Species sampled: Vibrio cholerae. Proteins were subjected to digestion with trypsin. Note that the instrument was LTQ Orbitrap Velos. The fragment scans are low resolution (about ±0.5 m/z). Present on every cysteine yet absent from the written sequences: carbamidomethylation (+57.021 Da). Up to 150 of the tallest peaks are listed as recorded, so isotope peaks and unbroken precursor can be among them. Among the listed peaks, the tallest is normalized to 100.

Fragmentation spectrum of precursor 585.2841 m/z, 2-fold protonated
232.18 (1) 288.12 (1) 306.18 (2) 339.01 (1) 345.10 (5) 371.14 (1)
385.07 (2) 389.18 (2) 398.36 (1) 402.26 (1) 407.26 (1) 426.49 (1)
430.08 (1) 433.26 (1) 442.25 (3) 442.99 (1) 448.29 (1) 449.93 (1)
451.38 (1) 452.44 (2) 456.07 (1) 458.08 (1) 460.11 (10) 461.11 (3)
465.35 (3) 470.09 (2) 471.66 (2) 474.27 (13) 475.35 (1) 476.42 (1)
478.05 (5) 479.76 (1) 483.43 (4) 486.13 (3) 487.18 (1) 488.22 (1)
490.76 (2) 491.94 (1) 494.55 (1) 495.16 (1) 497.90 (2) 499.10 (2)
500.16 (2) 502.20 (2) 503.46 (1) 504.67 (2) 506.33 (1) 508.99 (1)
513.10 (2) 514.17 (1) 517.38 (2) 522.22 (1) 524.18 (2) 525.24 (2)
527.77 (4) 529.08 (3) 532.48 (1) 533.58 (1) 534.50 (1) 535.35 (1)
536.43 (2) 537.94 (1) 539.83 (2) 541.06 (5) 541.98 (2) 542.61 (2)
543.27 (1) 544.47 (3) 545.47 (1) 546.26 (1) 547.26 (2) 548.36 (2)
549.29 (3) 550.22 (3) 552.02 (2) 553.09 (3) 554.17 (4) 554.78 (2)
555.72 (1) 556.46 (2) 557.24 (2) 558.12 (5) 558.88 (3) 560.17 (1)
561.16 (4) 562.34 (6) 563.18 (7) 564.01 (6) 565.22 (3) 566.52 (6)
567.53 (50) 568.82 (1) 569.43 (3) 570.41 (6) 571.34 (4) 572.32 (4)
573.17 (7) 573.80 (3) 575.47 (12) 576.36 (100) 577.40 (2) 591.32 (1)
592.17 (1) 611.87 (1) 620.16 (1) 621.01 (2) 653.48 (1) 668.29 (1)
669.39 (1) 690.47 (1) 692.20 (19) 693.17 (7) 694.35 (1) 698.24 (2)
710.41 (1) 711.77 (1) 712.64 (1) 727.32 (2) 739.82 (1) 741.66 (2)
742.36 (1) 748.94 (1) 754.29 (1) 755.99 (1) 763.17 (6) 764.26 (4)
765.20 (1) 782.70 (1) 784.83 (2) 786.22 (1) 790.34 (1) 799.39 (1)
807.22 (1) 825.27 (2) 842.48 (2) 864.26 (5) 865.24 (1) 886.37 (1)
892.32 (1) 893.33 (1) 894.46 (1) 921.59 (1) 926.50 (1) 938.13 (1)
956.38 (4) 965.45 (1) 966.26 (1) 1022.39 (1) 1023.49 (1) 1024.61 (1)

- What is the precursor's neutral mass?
  Subtract 1.00728 from the m/z and multiply the result by 2: 1168.554 Da.

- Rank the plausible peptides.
  FGTTATMDLGR, probability 0.99

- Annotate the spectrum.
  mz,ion
345.10,y3
460.11,y4
692.20,y6
763.17,y7
864.26,y8
478.05,b5
825.27,b8
573.17,y5-H2O
474.27,y9-H2O++
561.16,b6-H2O
576.36,p-H2O++
461.11,y4 M+1
693.17,y6 M+1
865.24,y8 M+1